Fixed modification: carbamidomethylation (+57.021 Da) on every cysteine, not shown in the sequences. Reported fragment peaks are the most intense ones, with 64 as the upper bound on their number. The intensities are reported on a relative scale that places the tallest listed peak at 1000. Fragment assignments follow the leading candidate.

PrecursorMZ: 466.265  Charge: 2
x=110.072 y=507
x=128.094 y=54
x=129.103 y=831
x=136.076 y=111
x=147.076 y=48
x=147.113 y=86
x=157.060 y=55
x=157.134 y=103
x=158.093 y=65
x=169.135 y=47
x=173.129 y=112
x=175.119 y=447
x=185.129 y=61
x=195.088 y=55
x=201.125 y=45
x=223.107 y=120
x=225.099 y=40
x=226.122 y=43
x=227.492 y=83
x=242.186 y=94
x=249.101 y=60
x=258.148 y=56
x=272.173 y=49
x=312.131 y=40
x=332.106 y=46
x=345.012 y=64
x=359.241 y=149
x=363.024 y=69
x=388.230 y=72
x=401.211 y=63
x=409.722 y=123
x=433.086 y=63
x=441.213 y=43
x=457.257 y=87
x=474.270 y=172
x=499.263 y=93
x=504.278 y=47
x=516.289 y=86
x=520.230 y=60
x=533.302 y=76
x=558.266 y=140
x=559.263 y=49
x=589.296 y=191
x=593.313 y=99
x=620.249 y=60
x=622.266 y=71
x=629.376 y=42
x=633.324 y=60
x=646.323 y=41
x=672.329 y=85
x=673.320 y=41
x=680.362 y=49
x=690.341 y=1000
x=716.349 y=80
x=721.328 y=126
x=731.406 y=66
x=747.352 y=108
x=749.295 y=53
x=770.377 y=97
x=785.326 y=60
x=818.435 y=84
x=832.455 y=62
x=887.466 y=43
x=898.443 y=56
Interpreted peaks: {"175.119": "y1 +R", "359.241": "y3 +IA", "474.270": "y4 +D", "589.296": "y5 +D", "690.341": "y6 +T", "818.435": "y7 +K", "409.722": "y7++", "242.186": "b2 +LK", "158.093": "y1-NH3", "672.329": "y6-H2O", "673.320": "y6-NH3", "401.211": "y7-NH3++", "457.257": "p-H2O++"}
Suggested sequence: LKTDDIAR (99%)
PTMs: none | Elemental formula: C39H70N12O14 | Calculated mass: 930.5134 Da | Explained intensity: 36% | Bonds covered: 6 of 7 | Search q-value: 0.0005 | Order not fixed by the main ion series: I6-A7

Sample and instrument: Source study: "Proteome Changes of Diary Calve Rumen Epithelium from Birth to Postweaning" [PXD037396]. The sample under study is from Bos taurus. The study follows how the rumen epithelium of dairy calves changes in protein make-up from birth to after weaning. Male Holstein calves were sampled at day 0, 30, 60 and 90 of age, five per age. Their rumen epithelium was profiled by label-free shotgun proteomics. Conditions of this sample: strain: Holstein; material: rumen epithelium. Digestion enzyme: trypsin. Fragmentation by HCD; spectra measured on Q Exactive HF.